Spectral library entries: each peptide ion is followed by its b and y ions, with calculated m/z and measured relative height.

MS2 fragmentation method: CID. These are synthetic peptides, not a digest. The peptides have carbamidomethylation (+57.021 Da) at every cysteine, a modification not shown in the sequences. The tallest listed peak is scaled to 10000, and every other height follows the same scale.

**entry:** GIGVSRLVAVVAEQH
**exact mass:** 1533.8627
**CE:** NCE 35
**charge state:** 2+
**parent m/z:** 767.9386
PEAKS
(284.135, 800) <y2>
(413.178, 1100) <y3>
(414.235, 300) <b5>
(427.266, 200) <b9²⁺>
(476.801, 500) <b10²⁺>
(484.215, 3999) <y4>
(526.335, 300) <b11²⁺>
(561.853, 300) <b12²⁺>
(570.336, 600) <b6>
(583.283, 4600) <y5>
(604.841, 300) <y11²⁺>
(626.375, 500) <b13²⁺>
(654.375, 300) <y12²⁺>
(682.352, 2100) <y6>
(683.420, 1500) <b7>
(690.404, 300) <b14²⁺>
(739.428, 1200) <y14²⁺>
(753.389, 2000) <y7>
(782.488, 3401) <b8>
(852.457, 600) <y8>
(853.525, 3000) <b9>
(952.594, 10000) <b10>
(965.541, 400) <y9>
(1051.662, 9702) <b11>
(1122.699, 4399) <b12>
(1208.675, 400) <y11>
(1251.742, 7402) <b13>
(1379.801, 9800) <b14>

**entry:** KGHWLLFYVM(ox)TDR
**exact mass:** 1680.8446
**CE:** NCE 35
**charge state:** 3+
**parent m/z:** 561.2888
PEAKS
(175.119, 500) <y1>
(255.135, 200) <b4²⁺>
(269.618, 300) <y4²⁺>
(290.146, 400) <y2>
(311.677, 1200) <b5²⁺>
(319.152, 1400) <y5²⁺>
(323.183, 600) <b3>
(368.219, 3301) <b6²⁺>
(391.194, 2700) <y3>
(400.684, 1801) <y6²⁺>
(441.753, 7100) <b7²⁺>
(474.218, 4099) <y7²⁺>
(509.262, 2100) <b4>
(523.285, 7998) <b8²⁺>
(530.760, 1600) <y8²⁺>
(538.229, 10000) <y4>
(572.819, 5098) <b9²⁺>
(587.302, 500) <y9²⁺>
(622.346, 1600) <b5>
(637.297, 6802) <y5>
(646.336, 3101) <b10²⁺>
(680.342, 800) <y10²⁺>
(696.860, 500) <b11²⁺>
(735.430, 2500) <b6>
(748.871, 400) <y11²⁺>
(754.374, 900) <b12²⁺>
(777.382, 400) <y12²⁺>
(800.361, 4600) <y6>
(882.498, 2300) <b7>
(947.429, 2000) <y7>
(1045.562, 1500) <b8>
(1060.513, 400) <y8>
(1144.630, 300) <b9>

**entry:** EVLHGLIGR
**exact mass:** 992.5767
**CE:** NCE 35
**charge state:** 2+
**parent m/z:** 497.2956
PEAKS
(175.119, 400) <y1>
(229.118, 1500) <b2>
(232.140, 1300) <y2>
(326.698, 9800) <y6²⁺>
(342.202, 200) <b3>
(345.224, 1899) <y3>
(383.240, 7500) <y7²⁺>
(432.774, 2500) <y8²⁺>
(458.309, 1200) <y4>
(479.261, 3701) <b4>
(515.330, 10000) <y5>
(536.283, 500) <b5>
(649.367, 600) <b6>
(652.389, 4600) <y6>
(762.451, 600) <b7>
(765.473, 2100) <y7>
(819.472, 200) <b8>

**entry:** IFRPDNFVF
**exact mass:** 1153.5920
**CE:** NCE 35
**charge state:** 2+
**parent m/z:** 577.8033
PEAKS
(166.086, 300) <y1>
(265.155, 700) <y2>
(412.223, 400) <y3>
(417.261, 800) <b3>
(445.730, 1600) <b7²⁺>
(495.264, 10000) <b8²⁺>
(629.341, 100) <b5>
(738.346, 700) <y6>
(743.383, 200) <b6>
(890.452, 2500) <b7>
(894.447, 300) <y7>
(989.520, 2100) <b8>

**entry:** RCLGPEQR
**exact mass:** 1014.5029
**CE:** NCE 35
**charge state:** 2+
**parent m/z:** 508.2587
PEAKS
(175.119, 1500) <y1>
(303.178, 7251) <y2>
(357.174, 500) <b6²⁺>
(421.203, 250) <b7²⁺>
(430.223, 2000) <b3>
(432.220, 250) <y3>
(487.245, 4250) <b4>
(529.273, 500) <y4>
(584.297, 750) <b5>
(586.294, 1000) <y5>
(699.378, 1000) <y6>
(713.340, 10000) <b6>
(841.398, 1500) <b7>
(859.409, 1750) <y7>

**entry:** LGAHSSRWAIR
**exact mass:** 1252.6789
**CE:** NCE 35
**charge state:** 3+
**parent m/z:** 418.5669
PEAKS
(171.113, 800) <b2>
(175.119, 500) <y1>
(242.150, 300) <b3>
(288.203, 100) <y2>
(351.214, 500) <y5²⁺>
(355.191, 500) <b7²⁺>
(359.240, 300) <y3>
(379.209, 600) <b4>
(394.730, 700) <y6²⁺>
(438.246, 4299) <y7²⁺>
(448.230, 100) <b8²⁺>
(466.241, 100) <b5>
(483.749, 100) <b9²⁺>
(506.775, 3701) <y8²⁺>
(540.291, 300) <b10²⁺>
(542.294, 3999) <y9²⁺>
(545.319, 400) <y4>
(553.273, 200) <b6>
(570.805, 10000) <y10²⁺>